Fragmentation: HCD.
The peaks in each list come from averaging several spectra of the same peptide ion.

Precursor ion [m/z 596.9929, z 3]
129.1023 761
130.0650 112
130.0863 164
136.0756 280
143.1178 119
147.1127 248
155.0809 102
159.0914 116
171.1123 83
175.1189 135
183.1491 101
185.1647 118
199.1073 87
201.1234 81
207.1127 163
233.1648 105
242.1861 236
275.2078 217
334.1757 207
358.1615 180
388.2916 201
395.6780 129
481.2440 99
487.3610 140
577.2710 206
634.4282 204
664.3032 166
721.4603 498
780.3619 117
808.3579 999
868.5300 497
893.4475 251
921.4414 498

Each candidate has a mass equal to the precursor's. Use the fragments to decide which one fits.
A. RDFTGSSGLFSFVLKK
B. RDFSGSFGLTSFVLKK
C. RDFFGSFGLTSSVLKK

A, namely RDFTGSSGLFSFVLKK. Totals of matched b and y ions: 11 for A, 6 for B and 4 for C.

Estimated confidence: 0.99
Ions assigned: y1-18 at 129.1023; y1-17 at 130.0863; internal GL-28 at 143.1178; y1 at 147.1127; internal GL at 171.1123; internal LK at 242.1861; y2 at 275.2078; internal SFV at 334.1757; y3 at 388.2916; b8-18^2 at 395.6780; internal FSFV at 481.2440; y4 at 487.3610; b5 at 577.2710; y5 at 634.4282; b6 at 664.3032; y6 at 721.4603; a8 at 780.3619; b8 at 808.3579; y7 at 868.5300; a9 at 893.4475; b9 at 921.4414